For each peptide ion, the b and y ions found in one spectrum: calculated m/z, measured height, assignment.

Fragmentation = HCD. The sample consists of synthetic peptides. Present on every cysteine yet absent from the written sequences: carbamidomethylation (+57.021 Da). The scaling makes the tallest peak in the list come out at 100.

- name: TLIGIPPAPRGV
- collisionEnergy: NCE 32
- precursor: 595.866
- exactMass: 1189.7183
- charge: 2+
Ion m/z,RelativeIntensity [%],assignment
215.139,15,b2
298.679,2,y6²⁺
328.223,3,b3
347.206,18,y7²⁺
385.245,19,b4
428.262,2,y4
498.329,3,b5
596.352,9,y6
693.404,100,y7
806.488,3,y8
863.510,14,y9
976.594,7,y10

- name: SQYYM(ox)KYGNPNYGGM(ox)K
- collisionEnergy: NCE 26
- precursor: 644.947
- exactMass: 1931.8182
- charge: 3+
Ion m/z,RelativeIntensity [%],assignment
147.113,1,y1
216.098,66,b2
351.170,1,y3
379.161,11,b3
391.679,49,y7²⁺
408.191,7,y4
477.211,1,y9²⁺
519.224,1,b8²⁺
571.254,10,y5
576.245,3,b9²⁺
622.790,5,y11²⁺
685.297,7,y6
689.260,3,b5
696.308,15,y12²⁺
777.839,38,y13²⁺
782.350,37,y7
859.371,100,y14²⁺
896.393,5,y8
953.415,9,y9
980.418,1,b7
1037.440,4,b8
1116.478,7,y10
1151.483,12,b9
1244.573,3,y11

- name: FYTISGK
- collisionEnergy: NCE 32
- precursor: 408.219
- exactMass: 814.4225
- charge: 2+
Ion m/z,RelativeIntensity [%],assignment
147.113,13,y1
204.134,24,y2
291.166,100,y3
311.139,7,b2
404.250,18,y4
412.187,2,b3
505.298,60,y5
668.361,21,y6

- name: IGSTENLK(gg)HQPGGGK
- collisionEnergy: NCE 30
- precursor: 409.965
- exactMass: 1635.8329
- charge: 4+
Ion m/z,RelativeIntensity [%],assignment
147.113,7,y1
171.113,11,b2
204.134,7,y2
208.119,9,y5²⁺
261.156,11,y3
318.177,18,y4
340.677,10,y7²⁺
359.193,2,b4
415.230,100,y5
460.572,7,y12³⁺
461.746,23,y8²⁺
478.576,2,b13³⁺
489.583,3,y13³⁺
518.288,21,y9²⁺
543.289,10,y6
575.310,34,y10²⁺
611.812,4,b10²⁺
639.831,30,y11²⁺
680.347,25,y7
690.355,39,y12²⁺
733.871,3,y13²⁺
922.485,5,y8
1035.569,3,y9

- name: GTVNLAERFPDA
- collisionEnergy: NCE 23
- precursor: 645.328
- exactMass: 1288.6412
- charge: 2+
Ion m/z,RelativeIntensity [%],assignment
159.076,7,b2
205.082,1,y2
258.145,4,b3
302.135,89,y3
372.188,14,b4
421.230,7,b8²⁺
449.203,22,y4
459.738,1,y8²⁺
485.272,26,b5
494.764,4,b9²⁺
516.759,10,y9²⁺
543.291,12,b10²⁺
556.309,11,b6
566.293,18,y10²⁺
605.304,28,y5
685.352,6,b7
734.347,48,y6
805.384,100,y7
841.453,16,b8
918.468,22,y8
988.521,51,b9
1032.511,32,y9
1131.579,4,y10

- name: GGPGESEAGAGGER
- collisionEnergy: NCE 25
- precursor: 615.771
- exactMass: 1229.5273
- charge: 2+
Ion m/z,RelativeIntensity [%],assignment
175.119,2,y1
212.103,2,b3
269.124,6,b4
361.183,2,y3
398.167,17,b5
418.204,8,y4
485.199,5,b6
489.242,4,y5
546.263,20,y6
558.749,100,y12²⁺
587.260,6,y13²⁺
614.242,6,b7
617.300,20,y7
685.279,6,b8
742.300,1,b9
746.343,14,y8
813.337,3,b10
833.375,39,y9
962.417,7,y10
1019.439,6,y11

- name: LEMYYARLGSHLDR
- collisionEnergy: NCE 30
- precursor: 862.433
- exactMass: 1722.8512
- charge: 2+
Ion m/z,RelativeIntensity [%],assignment
175.119,100,y1
243.134,26,b2
290.146,4,y2
374.174,14,b3
403.230,4,y3
477.267,3,y8²⁺
512.786,3,y9²⁺
537.238,5,b4
540.289,5,y4
594.318,4,y10²⁺
627.321,5,y5
661.322,7,b11²⁺
675.849,3,y11²⁺
684.342,14,y6
717.864,4,b12²⁺
741.370,82,y12²⁺
775.377,7,b13²⁺
797.426,18,y7
805.891,3,y13²⁺
927.439,7,b7
1040.523,3,b8
1097.545,1,b9
1184.577,4,b10
1321.636,4,b11
1434.720,3,b12
1549.747,63,b13

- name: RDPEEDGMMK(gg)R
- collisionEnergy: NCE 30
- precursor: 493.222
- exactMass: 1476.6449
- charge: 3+
Ion m/z,RelativeIntensity [%],assignment
175.119,19,y1
249.619,5,b4²⁺
272.135,32,b2
274.652,9,y3²⁺
314.140,4,b5²⁺
340.173,10,y4²⁺
368.683,3,y5²⁺
369.188,25,b3
400.164,3,b7²⁺
417.257,36,y2
426.197,3,y6²⁺
498.231,74,b4
548.297,100,y3
627.273,35,b5
679.338,26,y4
736.359,43,y5
742.300,30,b6
799.322,70,b7
851.386,23,y6
930.362,14,b8
980.429,6,y7

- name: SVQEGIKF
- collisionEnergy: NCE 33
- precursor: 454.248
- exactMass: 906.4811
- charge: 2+
Ion m/z,RelativeIntensity [%],assignment
166.086,28,y1
187.108,52,b2
294.181,100,y2
315.166,8,b3
361.198,2,y6²⁺
407.265,6,y3
410.732,1,y7²⁺
444.209,2,b4
464.287,36,y4
501.230,4,b5
593.329,26,y5
721.388,45,y6
820.456,3,y7